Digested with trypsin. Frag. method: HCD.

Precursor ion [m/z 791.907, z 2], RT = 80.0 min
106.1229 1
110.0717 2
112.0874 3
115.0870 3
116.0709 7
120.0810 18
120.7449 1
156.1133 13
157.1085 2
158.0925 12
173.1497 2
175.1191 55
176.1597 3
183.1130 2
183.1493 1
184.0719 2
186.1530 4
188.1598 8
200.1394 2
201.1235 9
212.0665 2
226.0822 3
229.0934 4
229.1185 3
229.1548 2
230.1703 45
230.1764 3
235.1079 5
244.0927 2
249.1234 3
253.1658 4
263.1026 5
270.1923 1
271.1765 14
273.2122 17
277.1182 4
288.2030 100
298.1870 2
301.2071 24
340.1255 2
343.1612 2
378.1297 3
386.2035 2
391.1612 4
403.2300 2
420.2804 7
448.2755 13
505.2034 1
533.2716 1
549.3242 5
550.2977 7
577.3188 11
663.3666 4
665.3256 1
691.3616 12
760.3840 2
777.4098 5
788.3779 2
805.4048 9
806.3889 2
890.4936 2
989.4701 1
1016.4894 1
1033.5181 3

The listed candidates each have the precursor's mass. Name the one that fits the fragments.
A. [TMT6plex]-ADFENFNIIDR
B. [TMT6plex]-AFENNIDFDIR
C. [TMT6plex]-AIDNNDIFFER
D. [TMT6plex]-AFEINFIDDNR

Candidate B: [TMT6plex]-AFENNIDFDIR.

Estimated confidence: 99%
What each peak is: 175.12 y1, 288.20 y2, 403.23 y3, 550.30 y4, 665.33 y5, 301.21 b1, 448.28 b2, 577.32 b3, 691.36 b4, 805.40 b5, 1033.52 b7, 157.11 y1-H2O, 158.09 y1-NH3, 270.19 y2-H2O, 271.18 y2-NH3, 386.20 y3-NH3, 533.27 y4-NH3, 989.47 y8-NH3, 788.38 b5-NH3, 1016.49 b7-NH3, 273.21 a1, 420.28 a2, 549.32 a3, 663.37 a4, 777.41 a5, 201.12 int ID-CO, 226.08 int EN-H2O, 229.09 int NN, 229.12 int ID, 235.11 int DF-CO, 244.09 int EN, 249.12 int FE-CO, 263.10 int DF, 277.12 int FE, 343.16 int NID, 378.13 int DFD, 391.16 int FEN, 505.20 int FENN, 112.09 imm R-NH3, 120.08 imm F, 230.17 intact tag